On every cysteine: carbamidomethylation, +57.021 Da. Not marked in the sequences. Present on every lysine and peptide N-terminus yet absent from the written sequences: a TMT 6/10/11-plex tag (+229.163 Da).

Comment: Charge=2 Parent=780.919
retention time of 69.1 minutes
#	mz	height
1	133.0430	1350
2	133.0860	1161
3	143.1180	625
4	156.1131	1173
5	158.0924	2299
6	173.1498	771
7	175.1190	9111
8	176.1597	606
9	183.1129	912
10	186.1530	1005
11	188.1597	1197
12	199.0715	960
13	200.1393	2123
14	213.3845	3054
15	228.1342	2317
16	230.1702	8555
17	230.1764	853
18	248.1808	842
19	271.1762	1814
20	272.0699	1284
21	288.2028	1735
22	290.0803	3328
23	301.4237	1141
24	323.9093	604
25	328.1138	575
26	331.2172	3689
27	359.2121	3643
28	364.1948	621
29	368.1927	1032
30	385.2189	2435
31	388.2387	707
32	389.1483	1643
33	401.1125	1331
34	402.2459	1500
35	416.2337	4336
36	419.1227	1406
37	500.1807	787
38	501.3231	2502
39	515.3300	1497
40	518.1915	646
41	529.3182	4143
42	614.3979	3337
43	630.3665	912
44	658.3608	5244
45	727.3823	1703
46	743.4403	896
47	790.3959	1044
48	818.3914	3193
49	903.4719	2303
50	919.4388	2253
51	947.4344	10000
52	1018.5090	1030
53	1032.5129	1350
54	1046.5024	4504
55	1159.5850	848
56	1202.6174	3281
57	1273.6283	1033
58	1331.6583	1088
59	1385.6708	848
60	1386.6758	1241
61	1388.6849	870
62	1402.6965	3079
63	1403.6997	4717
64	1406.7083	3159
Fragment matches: 133.0430 [imm(C(cam))], 158.0924 [y1-NH3], 175.1190 [y1], 200.1393 [internal-IN-CO], 228.1342 [internal-IN], 230.1702 [cleaved tag], 271.1762 [y2-NH3], 272.0699 [internal-EC-H2O], 288.2028 [y2], 290.0803 [internal-EC], 331.2172 [a1], 359.2121 [b1], 385.2189 [y3-NH3], 388.2387 [a2], 389.1483 [internal-CEV], 401.1125 [internal-ECE-H2O], 402.2459 [y3], 416.2337 [b2], 419.1227 [internal-ECE], 501.3231 [a3], 515.3300 [y4], 518.1915 [internal-ECEV], 529.3182 [b3], 614.3979 [y5], 630.3665 [a4], 658.3608 [b4], 743.4403 [y6], 790.3959 [a5], 818.3914 [b5], 903.4719 [y7], 919.4388 [a6], 947.4344 [b6], 1018.5090 [a7], 1032.5129 [y8], 1046.5024 [b7], 1159.5850 [b8], 1202.6174 [y10], 1273.6283 [b9]
Candidate peptides:
* EGIECEVINLR | confident
Modified residues: only the fixed ones | Bond coverage: 10 of 10 | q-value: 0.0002 | Protein match: Pyruvate dehydrogenase E1 component subunit beta, mitochondrial (Pdhb, Q9D051) | Organism: Mus musculus | Order not fixed by the main ion series: none

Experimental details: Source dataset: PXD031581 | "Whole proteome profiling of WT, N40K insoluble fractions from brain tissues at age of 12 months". Sample origin: Mus musculus. Recorded for this sample: run type: fraction series; material: hippocampus; time: 12 months of age; extract: RIPA-insoluble fraction (8 M urea, 2% SDS); tmt mix: wild type and N40K transgenic; fraction: 28. Proteins were proteolysed with trypsin. Instrument used: Q Exactive HF. Fragmentation used: HCD.